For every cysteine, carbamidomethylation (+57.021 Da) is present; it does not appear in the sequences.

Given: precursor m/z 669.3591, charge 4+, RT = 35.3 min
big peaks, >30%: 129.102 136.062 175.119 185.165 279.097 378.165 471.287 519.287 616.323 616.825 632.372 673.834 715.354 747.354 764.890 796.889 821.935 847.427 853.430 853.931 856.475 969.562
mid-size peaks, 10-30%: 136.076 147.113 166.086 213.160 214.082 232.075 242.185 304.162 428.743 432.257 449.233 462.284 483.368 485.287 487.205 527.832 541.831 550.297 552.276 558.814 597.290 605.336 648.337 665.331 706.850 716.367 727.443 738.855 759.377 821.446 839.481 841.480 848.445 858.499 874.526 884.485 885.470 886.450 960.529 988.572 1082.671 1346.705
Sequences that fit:
#1 IKKLEDEILVM(+15.99)DDQNNKLSKER | 99%
Calculated monoisotopic mass: 2673.4007 Da; Intensity explained: 57%; Species: Homo sapiens
Interpreted peaks:
175.12 y1
304.16 y2
432.26 y3
519.29 y4
632.37 y5
874.53 y7
988.57 y8
558.81 y9^2
616.32 y10^2
673.83 y11^2
747.35 y12^2
796.89 y13^2
853.43 y14^2
242.19 b2
483.37 b4
727.44 b6
856.48 b7
428.74 b7^2
969.56 b8
485.29 b8^2
541.83 b9^2
550.30 y9-NH3^2
665.33 y11-NH3^2
715.35 y12-CH4SO^2
738.86 y12-NH3^2
764.89 y13-CH4SO^2
185.17 internal LV-CO
213.16 internal LV
487.21 internal LEDE
616.83 y10^2 iso1
853.93 y14^2 iso1

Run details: Species: Homo sapiens. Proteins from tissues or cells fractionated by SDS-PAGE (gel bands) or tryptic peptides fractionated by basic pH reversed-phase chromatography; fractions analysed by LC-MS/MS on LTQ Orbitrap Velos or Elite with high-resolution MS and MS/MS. The sample: clinical group: histologically normal; time: fetal; material: gut; extract: basic reversed-phase peptide fractionation; method: basic reversed-phase fractionation, LTQ Orbitrap Elite; fraction: 04. The protease here was trypsin. Fragmentation type: HCD.